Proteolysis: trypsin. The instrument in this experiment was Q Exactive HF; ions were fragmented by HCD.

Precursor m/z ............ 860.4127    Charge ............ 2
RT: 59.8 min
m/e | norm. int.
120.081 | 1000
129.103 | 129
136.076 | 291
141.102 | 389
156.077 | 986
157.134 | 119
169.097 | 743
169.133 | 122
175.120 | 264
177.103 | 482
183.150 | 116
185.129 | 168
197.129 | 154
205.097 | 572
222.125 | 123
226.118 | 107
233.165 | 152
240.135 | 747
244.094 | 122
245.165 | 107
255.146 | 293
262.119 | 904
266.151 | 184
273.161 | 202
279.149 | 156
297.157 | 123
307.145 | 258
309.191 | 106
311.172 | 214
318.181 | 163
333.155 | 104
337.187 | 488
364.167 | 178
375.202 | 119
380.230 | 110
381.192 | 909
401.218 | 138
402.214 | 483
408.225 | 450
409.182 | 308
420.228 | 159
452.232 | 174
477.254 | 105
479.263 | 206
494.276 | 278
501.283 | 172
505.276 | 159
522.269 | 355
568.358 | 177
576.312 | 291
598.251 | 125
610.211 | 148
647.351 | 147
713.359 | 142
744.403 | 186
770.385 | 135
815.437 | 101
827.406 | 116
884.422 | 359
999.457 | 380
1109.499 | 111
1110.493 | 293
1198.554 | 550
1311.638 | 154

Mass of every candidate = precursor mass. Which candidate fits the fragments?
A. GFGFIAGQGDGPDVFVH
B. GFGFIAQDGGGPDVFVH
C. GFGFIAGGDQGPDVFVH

B: GFGFIAQDGGGPDVFVH. Ion matches (b and y): 12 for A, 14 for B and 12 for C.

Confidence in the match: 0.99
Labelled peaks: y1 (156.08) | y2 (255.15) | y3 (402.21) | y4 (501.28) | y6 (713.36) | y7 (770.39) | y8 (827.41) | y9 (884.42) | y10 (999.46) | y12 (1198.55) | y13 (1311.64) | b2 (205.10) | b3 (262.12) | b5 (522.27) | y11-18 (1109.50) | y11-17 (1110.49) | a2 (177.10) | a5 (494.28) | internal IA-28 (157.13) | internal IA (185.13) | internal QD (244.09) | internal GFI (318.18) | Imm-F (120.08)